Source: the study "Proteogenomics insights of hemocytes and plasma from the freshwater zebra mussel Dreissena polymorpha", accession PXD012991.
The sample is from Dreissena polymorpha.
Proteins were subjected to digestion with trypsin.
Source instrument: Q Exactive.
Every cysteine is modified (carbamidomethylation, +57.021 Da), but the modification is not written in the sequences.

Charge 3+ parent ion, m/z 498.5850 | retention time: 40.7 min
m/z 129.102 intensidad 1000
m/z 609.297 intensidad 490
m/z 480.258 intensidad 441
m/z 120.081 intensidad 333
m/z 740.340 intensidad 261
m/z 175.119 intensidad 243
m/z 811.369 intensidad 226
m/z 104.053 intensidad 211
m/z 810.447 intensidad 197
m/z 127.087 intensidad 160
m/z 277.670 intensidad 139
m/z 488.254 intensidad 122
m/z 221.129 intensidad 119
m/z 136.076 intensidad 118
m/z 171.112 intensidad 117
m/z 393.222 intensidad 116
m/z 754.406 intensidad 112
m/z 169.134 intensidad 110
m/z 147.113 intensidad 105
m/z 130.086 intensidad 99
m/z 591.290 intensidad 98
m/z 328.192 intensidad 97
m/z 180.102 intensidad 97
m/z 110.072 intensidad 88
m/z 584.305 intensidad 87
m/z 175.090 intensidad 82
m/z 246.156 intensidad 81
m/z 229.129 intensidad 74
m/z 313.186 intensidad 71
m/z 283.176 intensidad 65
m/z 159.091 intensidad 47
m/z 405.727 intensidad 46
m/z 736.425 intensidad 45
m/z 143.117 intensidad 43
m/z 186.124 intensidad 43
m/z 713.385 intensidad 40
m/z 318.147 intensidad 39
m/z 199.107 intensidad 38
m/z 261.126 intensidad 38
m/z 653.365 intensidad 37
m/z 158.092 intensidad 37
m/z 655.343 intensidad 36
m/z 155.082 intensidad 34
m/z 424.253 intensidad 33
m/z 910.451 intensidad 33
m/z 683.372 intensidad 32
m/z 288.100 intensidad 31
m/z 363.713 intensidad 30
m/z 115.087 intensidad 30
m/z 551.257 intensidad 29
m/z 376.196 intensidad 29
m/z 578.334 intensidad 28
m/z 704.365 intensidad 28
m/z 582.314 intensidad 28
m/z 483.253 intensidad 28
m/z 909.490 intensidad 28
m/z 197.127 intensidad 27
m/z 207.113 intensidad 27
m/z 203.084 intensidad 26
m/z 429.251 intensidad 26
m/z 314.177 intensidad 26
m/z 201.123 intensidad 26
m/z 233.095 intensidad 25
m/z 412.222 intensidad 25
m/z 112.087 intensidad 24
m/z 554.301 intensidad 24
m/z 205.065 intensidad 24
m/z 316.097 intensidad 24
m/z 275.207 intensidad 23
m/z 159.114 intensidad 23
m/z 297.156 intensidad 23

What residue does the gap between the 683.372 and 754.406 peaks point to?
Spacing 71.034 -> alanine (A), residue mass 71.037.

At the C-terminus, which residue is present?
R (arginine).

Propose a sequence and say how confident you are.
TPGKEAVAMESFAR (99%)

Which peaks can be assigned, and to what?
ion	m/z
y5	609.297
y4	480.258
imm(F)	120.081
y6	740.340
y1	175.119
y7	811.369
imm(M)	104.053
int PG-CO	127.087
a2	171.112
y3	393.222
b8	754.406
y5-H2O	591.290
b6	584.305
int AM-CO	175.090
y2	246.156
y2-NH3	229.129
int PGK	283.176
int GK	186.124
b2	199.107
y1-NH3	158.092
int PG	155.082
y8	910.451
b7	683.372
b11++	551.257
y3-NH3	376.196
int PGKEA	483.253
int AM	203.084
imm(R-NH3)	112.087

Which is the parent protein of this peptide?
CCT-beta (DPMN_052626, A0A9D4CLM0), residues 353 to 366.

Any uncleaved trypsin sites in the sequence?
1, C-terminal to K4.

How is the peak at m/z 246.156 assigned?
The signal at m/z 246.156 corresponds to y2, namely the last 2 residues (AR), charge 1+.

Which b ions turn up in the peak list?
b2, b6, b7, b8 and b11.